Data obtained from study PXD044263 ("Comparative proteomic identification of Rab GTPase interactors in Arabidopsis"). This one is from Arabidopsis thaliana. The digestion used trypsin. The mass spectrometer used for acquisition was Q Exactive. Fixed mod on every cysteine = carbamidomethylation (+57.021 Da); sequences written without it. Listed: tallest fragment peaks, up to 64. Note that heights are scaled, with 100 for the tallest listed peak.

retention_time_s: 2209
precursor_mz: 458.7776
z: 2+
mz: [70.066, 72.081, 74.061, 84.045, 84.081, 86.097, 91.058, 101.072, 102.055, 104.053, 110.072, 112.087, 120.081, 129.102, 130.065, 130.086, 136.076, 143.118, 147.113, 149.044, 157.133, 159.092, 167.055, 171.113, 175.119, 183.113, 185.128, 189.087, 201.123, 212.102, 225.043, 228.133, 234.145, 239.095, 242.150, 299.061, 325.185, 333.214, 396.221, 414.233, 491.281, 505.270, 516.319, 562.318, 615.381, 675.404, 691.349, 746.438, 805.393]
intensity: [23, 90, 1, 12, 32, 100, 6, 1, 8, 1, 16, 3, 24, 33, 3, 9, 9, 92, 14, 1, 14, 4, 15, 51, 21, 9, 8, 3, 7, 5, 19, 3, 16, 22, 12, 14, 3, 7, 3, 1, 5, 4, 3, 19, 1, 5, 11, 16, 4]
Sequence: AVALASAVSK
Probability: 99%
Elemental formula: C40H73N11O13
Calculated monoisotopic mass: 915.5389 Da
Mass error: +1.9 ppm
Precursor neutral mass: 915.541 Da
Identified fragments: {"147.113": "y1+ +K", "234.145": "y2+ +S", "333.214": "y3+ +V", "491.281": "y5+ +SA", "562.318": "y6+ +A", "675.404": "y7+ +L", "746.438": "y8+ +A", "171.113": "b2+ +AV", "242.150": "b3+ +A", "129.102": "y1-H2O+", "130.086": "y1-NH3+", "143.118": "a2+", "157.133": "internal AL-CO", "185.128": "internal AL", "72.081": "V immonium", "84.081": "K-NH3 immonium", "86.097": "L/I immonium"}